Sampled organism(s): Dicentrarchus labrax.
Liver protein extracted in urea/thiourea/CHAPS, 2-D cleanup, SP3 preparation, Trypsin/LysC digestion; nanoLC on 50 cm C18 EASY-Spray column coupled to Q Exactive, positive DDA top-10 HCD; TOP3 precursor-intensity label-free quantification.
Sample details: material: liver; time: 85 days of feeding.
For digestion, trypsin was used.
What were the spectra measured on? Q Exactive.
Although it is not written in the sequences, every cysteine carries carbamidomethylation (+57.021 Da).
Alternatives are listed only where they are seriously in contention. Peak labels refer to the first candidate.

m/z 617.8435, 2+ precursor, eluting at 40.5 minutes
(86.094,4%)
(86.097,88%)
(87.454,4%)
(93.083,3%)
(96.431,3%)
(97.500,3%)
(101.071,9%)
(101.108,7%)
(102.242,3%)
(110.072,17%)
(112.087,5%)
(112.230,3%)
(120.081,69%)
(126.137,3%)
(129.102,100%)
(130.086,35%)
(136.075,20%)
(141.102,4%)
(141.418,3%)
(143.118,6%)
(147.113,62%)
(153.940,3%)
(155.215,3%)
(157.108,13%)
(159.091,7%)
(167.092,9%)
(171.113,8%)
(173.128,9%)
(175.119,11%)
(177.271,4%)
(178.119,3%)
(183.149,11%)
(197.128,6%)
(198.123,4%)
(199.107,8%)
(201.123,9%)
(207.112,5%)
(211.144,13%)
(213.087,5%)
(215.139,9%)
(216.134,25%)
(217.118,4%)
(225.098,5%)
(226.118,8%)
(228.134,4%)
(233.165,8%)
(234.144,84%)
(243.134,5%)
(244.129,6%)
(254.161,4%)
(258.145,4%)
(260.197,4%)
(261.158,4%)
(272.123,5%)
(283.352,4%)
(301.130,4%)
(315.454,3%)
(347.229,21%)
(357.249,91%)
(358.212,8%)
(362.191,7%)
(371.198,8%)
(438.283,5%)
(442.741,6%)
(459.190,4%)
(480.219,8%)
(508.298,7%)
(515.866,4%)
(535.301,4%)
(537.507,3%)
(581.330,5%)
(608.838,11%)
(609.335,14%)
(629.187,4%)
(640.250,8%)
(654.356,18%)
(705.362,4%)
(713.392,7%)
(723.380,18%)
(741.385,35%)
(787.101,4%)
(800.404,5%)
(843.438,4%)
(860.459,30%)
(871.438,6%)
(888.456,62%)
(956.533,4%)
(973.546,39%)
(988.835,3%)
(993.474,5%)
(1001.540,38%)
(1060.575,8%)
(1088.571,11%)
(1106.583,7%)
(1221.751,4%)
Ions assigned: y1 147.113; y2 234.144; y3 347.229; y5 581.330; b2 254.161; b4 438.283; b6 654.356; b7 741.385; b7²⁺ 371.198; b8 888.456; b9 1001.540; b10 1088.571; y1-H2O 129.102; y1-NH3 130.086; y2-H2O 216.134; y2-NH3 217.118; y10-H2O 1060.575; b7-H2O 723.380; b7-H2O²⁺ 362.191; b8-NH3 871.438; a7 713.392; a8 860.459; a9 973.546; parent-H2O²⁺ 608.838; parent-NH3²⁺ 609.335; internal LS-CO 173.128; internal PL-CO 183.149; internal LS 201.123; internal PL 211.144; internal FL-CO 233.165; internal FL 261.158; imm(L/I) 86.097; imm(K) 101.108; imm(R-NH3) 112.087; imm(F) 120.081
Putative IDs:
* RPLASESFLSK (prob. 99%)
Mods: none
Calculated mass: 1233.6717 Da
Share of listed intensity explained: 68%
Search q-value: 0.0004
Precursor neutral mass: 1233.672 Da
Stretches of unproven order: R1-P2, L3-A4, S5-E6